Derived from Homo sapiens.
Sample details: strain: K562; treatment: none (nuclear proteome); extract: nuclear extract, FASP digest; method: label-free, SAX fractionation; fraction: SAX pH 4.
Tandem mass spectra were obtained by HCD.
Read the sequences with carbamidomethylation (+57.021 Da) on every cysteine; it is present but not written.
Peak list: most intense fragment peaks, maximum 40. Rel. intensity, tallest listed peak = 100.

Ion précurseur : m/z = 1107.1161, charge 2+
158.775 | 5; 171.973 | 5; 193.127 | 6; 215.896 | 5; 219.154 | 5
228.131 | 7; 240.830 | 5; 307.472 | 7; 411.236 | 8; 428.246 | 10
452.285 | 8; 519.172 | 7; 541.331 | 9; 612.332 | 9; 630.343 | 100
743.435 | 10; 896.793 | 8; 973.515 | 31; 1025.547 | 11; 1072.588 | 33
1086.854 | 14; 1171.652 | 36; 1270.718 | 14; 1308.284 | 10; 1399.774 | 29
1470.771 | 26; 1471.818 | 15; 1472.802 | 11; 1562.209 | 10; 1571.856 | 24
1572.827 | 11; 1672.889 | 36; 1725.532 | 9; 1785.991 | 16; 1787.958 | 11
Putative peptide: GVASLLTTAEVVVTEIPKEEK, 0.99
Molecular formula: C98H169N23O34 | Precursor error: -1.2 ppm | Intensity explained: 67% | Bond coverage: 11 of 20 | Protein's organism: Homo sapiens | Measured neutral mass: 2212.218 Da
Peak identities: b3 228.131, b5 428.246, b6 541.331, y5-H2O 612.332, y5 630.343, b8 743.435, y8 973.515, b20-NH3^2 1025.547, y9 1072.588, y10 1171.652, y11 1270.718, y12 1399.774, y14 1571.856, y15 1672.889, y16 1785.991